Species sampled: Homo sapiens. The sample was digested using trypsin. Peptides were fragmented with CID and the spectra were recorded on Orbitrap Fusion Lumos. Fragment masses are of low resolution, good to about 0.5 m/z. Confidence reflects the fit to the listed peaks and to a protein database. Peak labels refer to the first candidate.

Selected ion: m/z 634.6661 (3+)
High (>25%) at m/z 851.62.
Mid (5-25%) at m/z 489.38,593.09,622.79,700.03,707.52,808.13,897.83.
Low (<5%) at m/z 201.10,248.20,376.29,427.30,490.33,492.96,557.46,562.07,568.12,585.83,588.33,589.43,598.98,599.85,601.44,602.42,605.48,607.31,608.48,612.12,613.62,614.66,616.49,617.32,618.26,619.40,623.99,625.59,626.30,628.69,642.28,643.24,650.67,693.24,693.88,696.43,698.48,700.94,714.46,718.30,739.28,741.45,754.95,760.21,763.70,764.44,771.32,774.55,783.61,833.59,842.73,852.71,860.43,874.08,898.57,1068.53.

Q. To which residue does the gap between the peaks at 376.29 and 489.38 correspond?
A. Here the gap is 113.09, a match for leucine or isoleucine (L/I) with its residue mass of 113.08.

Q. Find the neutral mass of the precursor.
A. Taking the proton mass 1.00728 off the m/z and then multiplying by 3 gives 1900.976 Da.

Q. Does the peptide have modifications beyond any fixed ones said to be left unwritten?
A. Yes, the peptide carries a TMT 6/10/11-plex tag on K15.

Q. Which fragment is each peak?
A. 376.29 = y1 +K(tmt), 489.38 = y2 +L, 492.96 = y6²⁺, 557.46 = y7²⁺ +E, 593.09 = y8²⁺ +A, 700.03 = y10²⁺ +DV, 808.13 = y12²⁺ +SE, 851.62 = y13²⁺ +S, 568.12 = y13³⁺, 201.10 = b2 +TV, 707.52 = b13²⁺, 490.33 = y2 M+1

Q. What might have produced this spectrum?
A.
* TVSSEDVAEMHNILK(tmt) [99%]

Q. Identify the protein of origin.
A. Phosphatidylinositol 5-phosphate 4-kinase type-2 beta (PIP4K2B, P78356), residues 151 to 165.

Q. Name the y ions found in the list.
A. y1, y2, y6, y7, y8, y10, y12 and y13.

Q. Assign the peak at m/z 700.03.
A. m/z 700.03 is assigned as y10²⁺, that is, the last 10 residues (DVAEMHNILK), charge 2+.

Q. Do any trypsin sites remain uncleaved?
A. No missed cleavages.